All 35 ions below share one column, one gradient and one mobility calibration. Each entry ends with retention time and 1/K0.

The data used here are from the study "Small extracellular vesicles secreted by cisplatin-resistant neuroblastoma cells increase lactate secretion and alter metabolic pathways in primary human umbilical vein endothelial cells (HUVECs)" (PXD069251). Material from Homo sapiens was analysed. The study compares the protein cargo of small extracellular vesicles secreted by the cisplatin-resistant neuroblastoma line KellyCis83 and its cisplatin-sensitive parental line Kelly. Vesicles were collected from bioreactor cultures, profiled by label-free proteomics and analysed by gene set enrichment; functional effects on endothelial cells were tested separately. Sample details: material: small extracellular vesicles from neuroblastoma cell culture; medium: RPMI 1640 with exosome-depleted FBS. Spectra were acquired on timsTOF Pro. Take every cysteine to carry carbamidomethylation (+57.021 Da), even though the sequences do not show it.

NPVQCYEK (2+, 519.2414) RT 11.5 min; 1/K0 = 0.835
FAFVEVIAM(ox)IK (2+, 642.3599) RT 50.6 min; 1/K0 = 0.962
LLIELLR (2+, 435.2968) RT 43.3 min; 1/K0 = 0.810
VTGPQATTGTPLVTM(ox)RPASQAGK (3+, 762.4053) RT 19.5 min; 1/K0 = 0.973
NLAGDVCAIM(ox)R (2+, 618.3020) RT 24.8 min; 1/K0 = 0.909
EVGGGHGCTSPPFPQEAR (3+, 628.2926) RT 18.0 min; 1/K0 = 0.840
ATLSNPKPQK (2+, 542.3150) RT 9.1 min; 1/K0 = 0.868
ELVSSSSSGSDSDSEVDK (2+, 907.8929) RT 14.2 min; 1/K0 = 1.066
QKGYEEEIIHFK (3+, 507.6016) RT 22.8 min; 1/K0 = 0.813
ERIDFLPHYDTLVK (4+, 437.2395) RT 34.9 min; 1/K0 = 0.789
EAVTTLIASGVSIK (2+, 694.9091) RT 39.2 min; 1/K0 = 1.023
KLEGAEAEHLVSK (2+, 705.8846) RT 13.3 min; 1/K0 = 1.003
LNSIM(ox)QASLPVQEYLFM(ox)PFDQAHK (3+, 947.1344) RT 50.1 min; 1/K0 = 1.003
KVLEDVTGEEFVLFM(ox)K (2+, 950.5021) RT 41.2 min; 1/K0 = 1.133
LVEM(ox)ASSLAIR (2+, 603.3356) RT 24.8 min; 1/K0 = 0.902
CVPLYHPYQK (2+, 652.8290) RT 17.4 min; 1/K0 = 0.957
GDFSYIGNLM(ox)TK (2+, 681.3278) RT 32.0 min; 1/K0 = 0.968
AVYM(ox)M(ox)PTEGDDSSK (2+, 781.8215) RT 12.6 min; 1/K0 = 0.987
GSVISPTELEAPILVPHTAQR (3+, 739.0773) RT 41.1 min; 1/K0 = 0.987
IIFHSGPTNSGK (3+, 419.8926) RT 12.3 min; 1/K0 = 0.748
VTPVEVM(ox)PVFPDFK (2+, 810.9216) RT 43.3 min; 1/K0 = 1.037
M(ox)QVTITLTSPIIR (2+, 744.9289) RT 39.7 min; 1/K0 = 0.994
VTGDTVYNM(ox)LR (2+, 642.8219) RT 22.9 min; 1/K0 = 0.930
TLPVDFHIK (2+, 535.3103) RT 29.5 min; 1/K0 = 0.878
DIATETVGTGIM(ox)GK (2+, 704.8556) RT 25.2 min; 1/K0 = 0.958
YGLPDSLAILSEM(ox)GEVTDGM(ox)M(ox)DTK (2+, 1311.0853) RT 46.6 min; 1/K0 = 1.290
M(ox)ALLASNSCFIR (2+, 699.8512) RT 31.6 min; 1/K0 = 0.972
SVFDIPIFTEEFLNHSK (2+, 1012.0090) RT 55.8 min; 1/K0 = 1.251
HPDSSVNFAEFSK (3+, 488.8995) RT 23.9 min; 1/K0 = 0.798
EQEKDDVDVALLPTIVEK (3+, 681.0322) RT 39.9 min; 1/K0 = 0.949
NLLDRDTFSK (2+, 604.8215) RT 21.6 min; 1/K0 = 0.903
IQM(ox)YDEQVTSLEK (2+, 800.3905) RT 24.5 min; 1/K0 = 1.059
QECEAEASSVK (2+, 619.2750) RT 9.7 min; 1/K0 = 0.913
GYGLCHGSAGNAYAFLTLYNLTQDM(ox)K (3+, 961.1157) RT 47.3 min; 1/K0 = 1.020
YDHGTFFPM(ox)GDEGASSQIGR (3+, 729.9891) RT 27.3 min; 1/K0 = 0.874